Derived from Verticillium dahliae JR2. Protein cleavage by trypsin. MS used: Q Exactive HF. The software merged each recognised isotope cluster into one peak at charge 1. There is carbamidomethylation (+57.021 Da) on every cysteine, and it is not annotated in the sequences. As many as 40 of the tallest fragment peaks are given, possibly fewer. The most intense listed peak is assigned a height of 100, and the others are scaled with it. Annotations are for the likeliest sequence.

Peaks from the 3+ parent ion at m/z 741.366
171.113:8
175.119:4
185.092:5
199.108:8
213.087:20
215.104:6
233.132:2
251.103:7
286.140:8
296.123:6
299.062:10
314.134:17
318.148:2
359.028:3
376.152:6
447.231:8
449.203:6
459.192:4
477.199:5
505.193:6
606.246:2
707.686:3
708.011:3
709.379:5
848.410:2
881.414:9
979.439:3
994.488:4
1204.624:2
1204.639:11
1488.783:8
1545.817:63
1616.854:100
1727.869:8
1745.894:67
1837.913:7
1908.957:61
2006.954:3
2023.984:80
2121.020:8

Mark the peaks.
175.119 y1, 447.231 y4, 881.414 y8, 994.488 y9, 1204.639 y11, 709.379 y13²⁺, 1488.783 y14, 1545.817 y15, 1616.854 y16, 1745.894 y17, 1908.957 y18, 2023.984 y19, 2121.020 y20, 707.686 y20³⁺, 199.108 b2, 314.134 b3, 477.199 b4, 606.246 b5, 1727.869 y17-H2O, 2006.954 y19-NH3, 296.123 b3-H2O, 459.192 b4-H2O, 171.113 a2, 286.140 a3, 449.203 a4, 185.092 PD-CO internal, 213.087 PD internal, 376.152 PDY internal, 505.193 PDYE internal

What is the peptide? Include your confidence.
TPDYEAGAGRPLLGTFESGQR (99%)